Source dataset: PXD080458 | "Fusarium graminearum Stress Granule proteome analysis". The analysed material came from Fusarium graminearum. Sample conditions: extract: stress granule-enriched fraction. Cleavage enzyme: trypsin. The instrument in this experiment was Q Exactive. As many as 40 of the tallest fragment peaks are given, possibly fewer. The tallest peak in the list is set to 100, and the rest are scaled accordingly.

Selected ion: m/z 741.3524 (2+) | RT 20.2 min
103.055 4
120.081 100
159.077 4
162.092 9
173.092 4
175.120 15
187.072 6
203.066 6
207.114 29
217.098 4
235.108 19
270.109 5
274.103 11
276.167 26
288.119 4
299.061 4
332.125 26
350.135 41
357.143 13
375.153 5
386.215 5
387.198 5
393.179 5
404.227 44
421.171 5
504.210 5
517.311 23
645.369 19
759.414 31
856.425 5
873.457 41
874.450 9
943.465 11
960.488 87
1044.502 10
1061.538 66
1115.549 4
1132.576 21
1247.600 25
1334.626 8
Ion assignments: y1+ +R at 175.120 | y2+ +T at 276.167 | y3+ +Q at 404.227 | y4+ +I at 517.311 | y5+ +Q at 645.369 | y6+ +N at 759.414 | y7+ +N at 873.457 | y8+ +S at 960.488 | y9+ +T at 1061.538 | y10+ +A at 1132.576 | y11+ +D at 1247.600 | y12+ +S at 1334.626 | b2+ +FS at 235.108 | b3+ +D at 350.135 | b4+ +A at 421.171 | y3-H2O+ at 386.215 | y3-NH3+ at 387.198 | y7-NH3+ at 856.425 | y8-NH3+ at 943.465 | y9-NH3+ at 1044.502 | y10-NH3+ at 1115.549 | b2-H2O+ at 217.098 | b3-H2O+ at 332.125 | b5-H2O+ at 504.210 | a2+ at 207.114 | a4+ at 393.179 | int DA-CO at 159.077 | int AT at 173.092 | int DA at 187.072 | int SD at 203.066 | int DAT-H2O at 270.109 | int SDA at 274.103 | int DAT at 288.119 | int SDAT at 375.153 | imm. F at 120.081
Best match: FSDATSNNQIQTR (confidence 99%)
Chemical formula: C60H96N20O24
Explained intensity: 95%
Bond coverage: 12 of 12
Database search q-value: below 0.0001
Taxon: Gibberella zeae
Precursor neutral mass: 1480.690 Da